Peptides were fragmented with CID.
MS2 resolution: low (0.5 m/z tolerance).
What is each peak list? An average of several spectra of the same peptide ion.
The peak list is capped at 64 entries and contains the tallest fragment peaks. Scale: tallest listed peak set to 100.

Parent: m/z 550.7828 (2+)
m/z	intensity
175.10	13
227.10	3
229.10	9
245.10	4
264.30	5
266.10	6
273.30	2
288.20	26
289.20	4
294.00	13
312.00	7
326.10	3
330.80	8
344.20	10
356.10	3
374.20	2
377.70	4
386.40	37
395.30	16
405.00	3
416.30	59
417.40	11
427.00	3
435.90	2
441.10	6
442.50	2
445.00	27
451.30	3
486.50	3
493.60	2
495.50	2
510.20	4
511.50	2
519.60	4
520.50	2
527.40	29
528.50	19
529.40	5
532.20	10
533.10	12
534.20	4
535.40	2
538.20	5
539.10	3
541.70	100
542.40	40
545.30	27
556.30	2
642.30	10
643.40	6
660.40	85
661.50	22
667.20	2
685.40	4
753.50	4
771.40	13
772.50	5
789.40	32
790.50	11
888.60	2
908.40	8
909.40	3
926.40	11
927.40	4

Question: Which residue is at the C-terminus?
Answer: Arginine, written R.

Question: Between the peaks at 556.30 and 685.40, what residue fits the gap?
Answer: Taking the difference yields 129.10, in agreement with glutamate (E), residue mass 129.04.

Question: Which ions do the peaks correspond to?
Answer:
m/z 175.10: y(1)+
m/z 288.20: y(2)+
m/z 416.30: y(3)+
m/z 545.30: y(4)+
m/z 273.30: y(4)++
m/z 660.40: y(5)+
m/z 330.80: y(5)++
m/z 789.40: y(6)+
m/z 395.30: y(6)++
m/z 888.60: y(7)+
m/z 445.00: y(7)++
m/z 441.10: b(4)+
m/z 556.30: b(5)+
m/z 685.40: b(6)+
m/z 926.40: b(8)+
m/z 527.40: y(4)-H2O+
m/z 642.30: y(5)-H2O+
m/z 771.40: y(6)-H2O+
m/z 386.40: y(6)-H2O++
m/z 294.00: b(3)-H2O+
m/z 538.20: b(5)-H2O+
m/z 667.20: b(6)-H2O+
m/z 908.40: b(8)-H2O+
m/z 541.70: precursor-H2O++
m/z 417.40: y(3)+ isotope
m/z 661.50: y(5)+ isotope
m/z 772.50: y(6)-H2O+ isotope
m/z 790.50: y(6)+ isotope
m/z 927.40: b(8)+ isotope

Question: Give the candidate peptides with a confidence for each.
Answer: Q[-17.0265]TVEDEKLR (very high)

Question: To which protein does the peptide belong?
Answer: Heat shock-related 70 kDa protein 2 (Hspa2, P14659), residues 554 to 562.